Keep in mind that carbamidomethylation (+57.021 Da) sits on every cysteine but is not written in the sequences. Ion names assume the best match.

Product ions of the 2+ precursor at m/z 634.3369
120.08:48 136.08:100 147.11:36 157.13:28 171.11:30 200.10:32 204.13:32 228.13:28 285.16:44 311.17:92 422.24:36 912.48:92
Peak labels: y1 (147.11) | y2 (204.13) | y4 (422.24) | y8 (912.48) | b2 (228.13) | b3 (285.16) | imm. F (120.08) | imm. Y (136.08)
Best match: LNGAYDVLFAGK - 99%
PTMs: none; Chemical formula: C59H90N14O17; Precursor mass error: -1.3 ppm; Matched intensity: 70%; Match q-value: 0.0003; Protein: Glycine cleavage system P protein (GDCP, B8BX31); Neutral mass: 1266.659 Da

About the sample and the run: The sample: organism: Thalassiosira pseudonana; strain: CCMP1335; material: whole cells; treatment: zinc added (no cobalt); time: log phase; medium: EDTA-buffered trace metal seawater medium. Proteins were cut into peptides with trypsin. Instrument = Q Exactive.